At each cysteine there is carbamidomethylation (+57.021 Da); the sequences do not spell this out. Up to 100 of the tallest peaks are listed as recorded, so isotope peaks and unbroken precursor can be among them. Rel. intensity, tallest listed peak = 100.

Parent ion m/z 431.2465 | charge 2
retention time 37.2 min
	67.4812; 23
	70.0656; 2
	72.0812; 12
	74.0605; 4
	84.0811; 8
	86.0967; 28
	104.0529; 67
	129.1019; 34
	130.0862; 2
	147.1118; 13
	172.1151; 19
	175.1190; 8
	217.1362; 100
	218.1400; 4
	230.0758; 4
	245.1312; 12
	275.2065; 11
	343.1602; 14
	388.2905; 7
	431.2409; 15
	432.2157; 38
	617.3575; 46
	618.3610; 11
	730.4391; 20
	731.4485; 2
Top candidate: MINDIKK [almost certain]
Modifications: none
Monoisotopic mass: 860.4790 Da
Precursor error: -0.6 ppm
Bonds covered: 5 of 6
Protein: Ribosome-recycling factor (frr, Q88MH7)
Position in protein: 1-7
Stretches of unproven order: N3-D4
What each peak is:
ion	m/z
imm K-NH3	84.0811
imm L/I	86.0967
imm M	104.0529
y1-H2O	129.1019
y1-NH3	130.0862
y1	147.1118
a2	217.1362
a2 iso1	218.1400
int. ND	230.0758
b2	245.1312
y2	275.2065
int. IND	343.1602
y3	388.2905
parent++	431.2409
y5	617.3575
y5 iso1	618.3610
y6	730.4391
y6 iso1	731.4485

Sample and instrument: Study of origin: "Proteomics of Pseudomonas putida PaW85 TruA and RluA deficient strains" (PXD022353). The sample was obtained from Pseudomonas putida KT2440. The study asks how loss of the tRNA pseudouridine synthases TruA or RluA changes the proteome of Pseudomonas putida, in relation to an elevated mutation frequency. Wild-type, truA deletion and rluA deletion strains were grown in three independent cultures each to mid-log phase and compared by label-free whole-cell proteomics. Sample details: strain: PaW85 (KT2440 isogenic); material: whole cells; genotype: rluA deletion; medium: M9 glucose + casamino acids; time: mid-log phase. The digesting enzyme was trypsin. What were the spectra measured on? LTQ Orbitrap XL.